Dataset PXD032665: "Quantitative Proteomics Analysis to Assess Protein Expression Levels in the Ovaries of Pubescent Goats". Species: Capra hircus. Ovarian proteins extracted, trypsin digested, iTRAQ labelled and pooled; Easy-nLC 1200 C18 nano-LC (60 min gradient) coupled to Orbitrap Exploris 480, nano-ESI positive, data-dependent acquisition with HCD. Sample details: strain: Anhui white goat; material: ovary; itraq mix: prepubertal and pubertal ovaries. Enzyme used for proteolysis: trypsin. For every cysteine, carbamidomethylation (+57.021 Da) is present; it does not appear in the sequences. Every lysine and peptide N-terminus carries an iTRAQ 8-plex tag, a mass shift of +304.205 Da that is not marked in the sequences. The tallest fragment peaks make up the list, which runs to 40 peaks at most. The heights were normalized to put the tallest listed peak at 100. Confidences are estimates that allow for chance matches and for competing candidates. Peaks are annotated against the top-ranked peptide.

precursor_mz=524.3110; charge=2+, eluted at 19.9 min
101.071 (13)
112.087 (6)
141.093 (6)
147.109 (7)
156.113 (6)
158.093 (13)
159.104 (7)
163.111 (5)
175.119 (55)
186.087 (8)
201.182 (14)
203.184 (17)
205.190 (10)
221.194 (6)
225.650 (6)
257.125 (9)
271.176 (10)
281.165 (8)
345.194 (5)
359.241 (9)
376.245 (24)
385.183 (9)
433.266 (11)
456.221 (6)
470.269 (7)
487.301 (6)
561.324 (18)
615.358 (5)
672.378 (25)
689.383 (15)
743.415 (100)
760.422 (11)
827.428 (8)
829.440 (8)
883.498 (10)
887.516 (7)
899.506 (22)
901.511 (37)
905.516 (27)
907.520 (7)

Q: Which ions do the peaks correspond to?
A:
y1+	175.119
y3+	359.241
y4+	487.301
y5+	615.358
y6+	672.378
b1+	376.245
b2+	433.266
b3+	561.324
b4+	689.383
b5+	760.422
y1-NH3+	158.093
y2-NH3+	271.176
y4-NH3+	470.269
GQQA internal	385.183
Imm-Q	101.071
Imm-R-NH3	112.087

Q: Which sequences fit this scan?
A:
* AGQQALR - secure, 99%

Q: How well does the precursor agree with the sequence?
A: m/z (calc) = 524.3142; error = -6.2 ppm.

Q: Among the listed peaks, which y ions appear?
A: y1, y3, y4, y5 and y6.

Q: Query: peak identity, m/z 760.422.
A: At m/z 760.422: b5+, corresponding to the first 5 residues (AGQQA), charge 1+.